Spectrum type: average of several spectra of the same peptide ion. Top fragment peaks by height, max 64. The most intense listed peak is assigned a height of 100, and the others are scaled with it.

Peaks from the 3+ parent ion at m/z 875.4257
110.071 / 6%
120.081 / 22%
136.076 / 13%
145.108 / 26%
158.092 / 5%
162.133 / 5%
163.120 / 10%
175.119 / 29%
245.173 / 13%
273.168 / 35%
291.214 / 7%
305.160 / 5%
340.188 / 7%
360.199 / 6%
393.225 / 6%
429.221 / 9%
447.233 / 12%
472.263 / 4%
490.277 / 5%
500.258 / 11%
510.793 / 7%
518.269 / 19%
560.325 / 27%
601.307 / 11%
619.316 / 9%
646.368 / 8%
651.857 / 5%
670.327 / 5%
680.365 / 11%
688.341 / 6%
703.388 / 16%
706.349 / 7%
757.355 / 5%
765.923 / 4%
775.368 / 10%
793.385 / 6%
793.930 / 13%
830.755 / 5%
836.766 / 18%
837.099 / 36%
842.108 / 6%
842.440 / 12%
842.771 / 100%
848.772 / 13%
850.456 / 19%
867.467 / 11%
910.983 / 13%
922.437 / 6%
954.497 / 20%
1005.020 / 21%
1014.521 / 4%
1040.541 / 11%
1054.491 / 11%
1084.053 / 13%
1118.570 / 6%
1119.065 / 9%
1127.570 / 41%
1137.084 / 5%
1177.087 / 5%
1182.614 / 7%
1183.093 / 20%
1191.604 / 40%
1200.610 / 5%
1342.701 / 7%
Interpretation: (+144.10)-QSS(+79.97)HLTK(+144.10)HLLT(+79.97)HSSEPAFR [40%] / (+144.10)-QSSHLT(+79.97)K(+144.10)HLLT(+79.97)HSSEPAFR [30%] / (+144.10)-QSS(+79.97)HLT(+79.97)K(+144.10)HLLTHSSEPAFR [10%] / other [20%]
Same sequence; the site is what is uncertain.
Marked peaks (best match):
110.071 / 6% immonium H
120.081 / 22% immonium F
136.076 / 13% ?
145.108 / 26% whole tag
158.092 / 5% y1-NH3
162.133 / 5% ?
163.120 / 10% ?
175.119 / 29% y1
245.173 / 13% a1
273.168 / 35% b1
291.214 / 7% ?
305.160 / 5% y2-NH3
340.188 / 7% b5-H3PO4++
360.199 / 6% b2
393.225 / 6% y3
429.221 / 9% b3-H3PO4
447.233 / 12% ?
472.263 / 4% y4-H2O
490.277 / 5% y4
500.258 / 11% ?
510.793 / 7% ?
518.269 / 19% ?
560.325 / 27% ?
601.307 / 11% y5-H2O
619.316 / 9% y5
646.368 / 8% ?
651.857 / 5% ?
670.327 / 5% ?
680.365 / 11% ?
688.341 / 6% y6-H2O
703.388 / 16% ?
706.349 / 7% y6
757.355 / 5% ?
765.923 / 4% ?
775.368 / 10% y7-H2O
793.385 / 6% y7
793.930 / 13% ?
830.755 / 5% ?
836.766 / 18% ?
837.099 / 36% ?
842.108 / 6% ?
842.440 / 12% ?
842.771 / 100% p-H3PO4+++
848.772 / 13% ?
850.456 / 19% ?
867.467 / 11% b12-H3PO4++
910.983 / 13% b13-H3PO4++
922.437 / 6% ?
954.497 / 20% b14-H3PO4++
1005.020 / 21% ?
1014.521 / 4% ?
1040.541 / 11% y16-H2O++
1054.491 / 11% ?
1084.053 / 13% y17-H3PO4++
1118.570 / 6% ?
1119.065 / 9% ?
1127.570 / 41% y18-H3PO4++
1137.084 / 5% ?
1177.087 / 5% ?
1182.614 / 7% ?
1183.093 / 20% ?
1191.604 / 40% ?
1200.610 / 5% ?
1342.701 / 7% ?

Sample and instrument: The sample is from Mus musculus. Fragmentation by HCD.